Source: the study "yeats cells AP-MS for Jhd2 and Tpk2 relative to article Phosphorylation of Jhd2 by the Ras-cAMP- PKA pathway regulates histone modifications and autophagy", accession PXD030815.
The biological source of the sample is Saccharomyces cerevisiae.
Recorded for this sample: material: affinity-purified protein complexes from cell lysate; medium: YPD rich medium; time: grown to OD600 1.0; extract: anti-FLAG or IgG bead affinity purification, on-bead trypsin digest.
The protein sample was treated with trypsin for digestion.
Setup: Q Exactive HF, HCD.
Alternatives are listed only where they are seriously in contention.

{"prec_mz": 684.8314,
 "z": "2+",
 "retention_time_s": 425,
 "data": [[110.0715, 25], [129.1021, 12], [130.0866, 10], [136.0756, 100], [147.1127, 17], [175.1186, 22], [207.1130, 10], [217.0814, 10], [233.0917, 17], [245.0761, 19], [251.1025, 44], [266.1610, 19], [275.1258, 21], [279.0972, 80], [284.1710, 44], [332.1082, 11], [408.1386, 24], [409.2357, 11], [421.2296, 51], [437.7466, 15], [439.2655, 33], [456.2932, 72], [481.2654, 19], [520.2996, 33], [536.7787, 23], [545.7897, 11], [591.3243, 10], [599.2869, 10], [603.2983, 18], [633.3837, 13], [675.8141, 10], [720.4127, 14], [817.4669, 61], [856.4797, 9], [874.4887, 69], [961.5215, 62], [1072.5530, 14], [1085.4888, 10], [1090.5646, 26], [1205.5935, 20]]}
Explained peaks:
mz,ion
147.1127,y1+ +K
284.1710,y2+ +H
421.2296,y3+ +H
520.2996,y4+ +V
633.3837,y5+ +I
720.4127,y6+ +S
817.4669,y7+ +P
409.2357,y7++
874.4887,y8+ +G
437.7466,y8++
961.5215,y9+ +S
481.2654,y9++
1090.5646,y10+ +E
545.7897,y10++
1205.5935,y11+ +D
603.2983,y11++
279.0972,b2+ +YD
408.1386,b3+ +E
1085.4888,b10+
129.1021,y1-H2O+
130.0866,y1-NH3+
266.1610,y2-H2O+
856.4797,y8-H2O+
1072.5530,y10-H2O+
536.7787,y10-H2O++
251.1025,a2+
217.0814,internal-ES
245.0761,internal-DE
275.1258,internal-HH
332.1082,internal-DES
110.0715,H immonium
136.0756,Y immonium
Putative peptide: YDESGPSIVHHK
Match probability: 0.99
Modified residues: none
Chemical formula: C60H89N17O20
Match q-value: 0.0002
Species: Saccharomyces cerevisiae
Measured neutral mass: 1367.648 Da
Order not shown by the fragments: none